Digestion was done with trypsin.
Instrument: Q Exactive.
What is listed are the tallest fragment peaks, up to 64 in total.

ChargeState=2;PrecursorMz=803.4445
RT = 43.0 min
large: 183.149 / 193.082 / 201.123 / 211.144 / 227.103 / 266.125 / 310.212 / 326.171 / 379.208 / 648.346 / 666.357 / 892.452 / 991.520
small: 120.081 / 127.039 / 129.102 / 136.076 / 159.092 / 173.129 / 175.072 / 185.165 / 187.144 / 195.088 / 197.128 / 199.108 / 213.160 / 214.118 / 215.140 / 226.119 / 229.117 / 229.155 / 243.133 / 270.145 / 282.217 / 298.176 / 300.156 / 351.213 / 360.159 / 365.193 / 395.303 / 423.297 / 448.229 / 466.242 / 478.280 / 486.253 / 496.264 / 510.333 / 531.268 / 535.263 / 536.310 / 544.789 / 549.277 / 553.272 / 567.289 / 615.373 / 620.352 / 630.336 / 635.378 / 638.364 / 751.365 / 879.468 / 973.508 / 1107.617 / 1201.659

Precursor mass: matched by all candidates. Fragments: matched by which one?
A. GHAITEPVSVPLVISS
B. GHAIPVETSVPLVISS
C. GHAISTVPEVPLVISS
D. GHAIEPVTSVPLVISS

Candidate C.

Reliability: 99%
Peak annotations: y2 193.082, y6 615.373, b2 195.088, b3 266.125, b4 379.208, b5 466.242, b6 567.289, b7 666.357, b9 892.452, b10 991.520, b10^2+ 496.264, b11^2+ 544.789, b12 1201.659, y2-H2O 175.072, b5-H2O 448.229, b6-H2O 549.277, b7-H2O 648.346, b10-H2O 973.508, a4 351.213, a7 638.364, internal-TVP 298.176, internal-VPL 310.212, internal-VPE 326.171, internal-PLVI 423.297, internal-PEVPL 536.310, internal-PEVPLV 635.378